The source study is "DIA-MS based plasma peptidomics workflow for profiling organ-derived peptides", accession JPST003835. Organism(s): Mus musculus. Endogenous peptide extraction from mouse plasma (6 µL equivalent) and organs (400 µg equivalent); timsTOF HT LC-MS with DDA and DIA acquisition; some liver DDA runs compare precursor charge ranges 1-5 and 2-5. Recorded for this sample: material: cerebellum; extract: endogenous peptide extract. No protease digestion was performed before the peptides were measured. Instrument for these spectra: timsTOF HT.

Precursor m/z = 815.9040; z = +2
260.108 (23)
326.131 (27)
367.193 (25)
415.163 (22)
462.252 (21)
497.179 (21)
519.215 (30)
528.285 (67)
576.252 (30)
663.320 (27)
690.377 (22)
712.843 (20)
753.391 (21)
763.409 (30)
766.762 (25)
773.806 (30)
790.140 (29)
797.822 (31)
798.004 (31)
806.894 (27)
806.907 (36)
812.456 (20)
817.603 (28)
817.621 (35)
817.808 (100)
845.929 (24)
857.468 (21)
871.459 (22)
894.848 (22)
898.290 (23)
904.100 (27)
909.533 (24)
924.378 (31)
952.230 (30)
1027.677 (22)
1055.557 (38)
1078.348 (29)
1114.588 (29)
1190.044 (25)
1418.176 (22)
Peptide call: QMATSGPPTAGGLRWT (90%)
Modified residues: none; Error: +0.1 ppm; Bond coverage: 4 of 15; Residues the ladder does not order: Q1-M2, A3-S5, P7-L13, R14-T16
Explained peaks:
462.252	y3
1055.557	y10
528.285	y10++
260.108	b2
519.215	b5
576.252	b6
415.163	b4-NH3
806.894	prec-H2O++